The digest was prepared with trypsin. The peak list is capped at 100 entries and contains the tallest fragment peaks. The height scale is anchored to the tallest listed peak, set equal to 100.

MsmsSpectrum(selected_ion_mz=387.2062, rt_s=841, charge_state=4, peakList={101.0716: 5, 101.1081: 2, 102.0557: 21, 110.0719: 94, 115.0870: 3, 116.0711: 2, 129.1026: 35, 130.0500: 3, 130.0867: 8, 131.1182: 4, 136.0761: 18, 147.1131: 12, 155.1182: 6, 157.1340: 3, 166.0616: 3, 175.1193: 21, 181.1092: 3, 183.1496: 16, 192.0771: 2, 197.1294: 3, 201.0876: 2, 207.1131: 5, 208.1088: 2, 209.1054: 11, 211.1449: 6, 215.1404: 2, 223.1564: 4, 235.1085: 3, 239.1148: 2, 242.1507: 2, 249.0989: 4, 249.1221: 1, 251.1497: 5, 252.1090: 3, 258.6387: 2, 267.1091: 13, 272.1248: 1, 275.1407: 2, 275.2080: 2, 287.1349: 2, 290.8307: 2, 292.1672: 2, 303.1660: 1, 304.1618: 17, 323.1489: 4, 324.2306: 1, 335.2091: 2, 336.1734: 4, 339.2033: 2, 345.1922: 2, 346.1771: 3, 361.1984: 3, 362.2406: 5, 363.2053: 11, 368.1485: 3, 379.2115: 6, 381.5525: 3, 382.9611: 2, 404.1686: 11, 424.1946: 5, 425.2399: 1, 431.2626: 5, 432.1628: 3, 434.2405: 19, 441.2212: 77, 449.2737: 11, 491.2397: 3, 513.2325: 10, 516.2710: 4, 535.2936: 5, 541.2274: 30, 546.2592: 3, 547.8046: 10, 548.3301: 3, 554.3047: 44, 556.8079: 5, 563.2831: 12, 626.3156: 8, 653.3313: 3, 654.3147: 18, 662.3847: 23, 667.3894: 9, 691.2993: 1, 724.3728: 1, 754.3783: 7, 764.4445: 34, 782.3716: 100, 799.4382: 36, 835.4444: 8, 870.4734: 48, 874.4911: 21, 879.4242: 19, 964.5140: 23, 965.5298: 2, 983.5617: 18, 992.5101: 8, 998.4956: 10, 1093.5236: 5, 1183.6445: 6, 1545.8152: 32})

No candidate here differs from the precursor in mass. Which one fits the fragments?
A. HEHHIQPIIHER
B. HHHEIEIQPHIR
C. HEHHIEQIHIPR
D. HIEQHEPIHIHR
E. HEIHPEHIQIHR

Chosen: A (HEHHIQPIIHER). Compare the matched b and y ions: 14 for A, 3 for B, 6 for C, 2 for D and 2 for E.

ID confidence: confident
Labelled peaks:
101.0716 imm Q
102.0557 imm E
110.0719 imm H
175.1193 y1
183.1496 PI-CO internal
211.1449 PI internal
223.1564 HI-CO internal
239.1148 a2
242.1507 IQ internal
249.0989 b2-H2O
251.1497 HI internal
267.1091 b2
287.1349 y2-NH3
304.1618 y2
324.2306 PII internal
339.2033 IQP internal
379.2115 HIQ internal
381.5525 y9^3+
404.1686 b3
424.1946 y3-NH3
441.2212 y3
513.2325 a4
516.2710 HHIQ internal
541.2274 b4
554.3047 y4
626.3156 a5
654.3147 b5
667.3894 y5
754.3783 a6
764.4445 y6
782.3716 b6
874.4911 y7-H2O
879.4242 b7
964.5140 a8
992.5101 b8
1545.8152 precursor
Another precursor seems to contribute: KYAAEIAHNVSSKK [z=4] - y1 147.1131, y2 275.2080, b2 292.1672, y3 362.2406, b3 363.2053, b4 434.2405, y4 449.2737, b5 563.2831, y6 662.3847, y7 799.4382, y9 983.5617, y11 1183.6445